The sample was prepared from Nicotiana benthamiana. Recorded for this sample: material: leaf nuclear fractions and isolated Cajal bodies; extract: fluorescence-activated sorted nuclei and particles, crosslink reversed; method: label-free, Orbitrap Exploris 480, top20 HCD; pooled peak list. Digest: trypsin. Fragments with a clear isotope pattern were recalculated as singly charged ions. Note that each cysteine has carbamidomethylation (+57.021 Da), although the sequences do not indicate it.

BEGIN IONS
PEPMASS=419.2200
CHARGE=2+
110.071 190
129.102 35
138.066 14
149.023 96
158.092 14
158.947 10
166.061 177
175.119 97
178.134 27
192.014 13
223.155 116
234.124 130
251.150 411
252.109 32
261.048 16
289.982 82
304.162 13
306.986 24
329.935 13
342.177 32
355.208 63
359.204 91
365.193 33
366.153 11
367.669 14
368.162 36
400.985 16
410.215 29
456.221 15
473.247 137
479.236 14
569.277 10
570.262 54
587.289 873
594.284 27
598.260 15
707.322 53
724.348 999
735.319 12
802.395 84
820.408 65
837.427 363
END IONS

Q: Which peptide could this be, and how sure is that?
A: LHNNPSR [0.99]

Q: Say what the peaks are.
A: 110.071 -> Imm-H | 158.092 -> y1-NH3 | 175.119 -> y1 | 223.155 -> a2 | 251.150 -> b2 | 252.109 -> int HN | 342.177 -> y3-NH3 | 359.204 -> y3 | 365.193 -> b3 | 366.153 -> int HNN | 410.215 -> parent-H2O^2 | 456.221 -> y4-NH3 | 473.247 -> y4 | 479.236 -> b4 | 569.277 -> y5-H2O | 570.262 -> y5-NH3 | 587.289 -> y5 | 707.322 -> y6-NH3 | 724.348 -> y6 | 837.427 -> parent

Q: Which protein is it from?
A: KH domain-containing protein At4g18375 (LOC104215751, A0A1U7V720, Nicotiana sylvestris), residues 211 to 217; it is shared, with other genes numbering 2.

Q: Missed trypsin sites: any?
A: No, none.

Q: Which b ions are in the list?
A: b2, b3 and b4.